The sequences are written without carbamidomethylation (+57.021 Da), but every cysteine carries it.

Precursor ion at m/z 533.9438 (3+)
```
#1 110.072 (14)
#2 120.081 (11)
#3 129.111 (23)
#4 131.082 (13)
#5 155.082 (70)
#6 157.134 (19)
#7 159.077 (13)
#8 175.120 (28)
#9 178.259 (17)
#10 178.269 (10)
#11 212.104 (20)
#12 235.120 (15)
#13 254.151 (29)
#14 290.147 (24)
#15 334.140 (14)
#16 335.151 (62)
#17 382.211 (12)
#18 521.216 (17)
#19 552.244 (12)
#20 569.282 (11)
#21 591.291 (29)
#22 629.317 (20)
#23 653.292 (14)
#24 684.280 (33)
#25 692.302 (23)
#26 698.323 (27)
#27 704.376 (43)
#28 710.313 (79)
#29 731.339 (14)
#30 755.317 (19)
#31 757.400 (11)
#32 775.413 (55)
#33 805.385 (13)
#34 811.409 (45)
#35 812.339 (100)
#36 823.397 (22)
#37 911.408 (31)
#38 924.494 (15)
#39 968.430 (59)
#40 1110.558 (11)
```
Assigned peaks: y1 +R at 175.120, y4 +EQH at 569.282, y5 +E at 698.323, y6 +I at 811.409, y7 +I at 924.494, y9 +DA at 1110.558, y10^2+ +F at 629.317, b2 +AS at 159.077, b3-18 at 212.104, a2 at 131.082, internal FDA at 334.140, immonium H at 110.072, immonium F at 120.081
Best hit: ASAIFDAIIEEQHR (almost certain, 99%)
Modified residues: none
Cleavages seen: 8 of 13
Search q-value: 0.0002
From protein: Hypothetical conserved protein (RHE_CH03702, Q2K3X9)
Protein positions: 99-112
Organism: Rhizobium etli
Observed mass: 1598.810 Da
Order not fixed by the main ion series: A1-S2, A3-I4, D6-A7, E11-H13
Probably mixed in: HPGGLELAIGTFDDR, 3+, precursor 533.27. Ions: b2 at 235.120, y2 at 290.147, y4 at 552.244, b6 at 591.291, y5 at 653.292, b7 at 704.376, y6 at 710.313, b8 at 775.413, y7 at 823.397

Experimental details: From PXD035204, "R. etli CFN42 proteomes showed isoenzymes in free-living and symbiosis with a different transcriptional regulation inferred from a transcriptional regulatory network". Organism(s): Rhizobium etli CFN 42. Experimental condition: strain: CFN42; material: bacteroids from root nodules; setting: symbiosis with Phaseolus vulgaris; time: 18 days post-inoculation. Protease for the digest: trypsin. The spectra come from LTQ, and fragmentation was by HCD.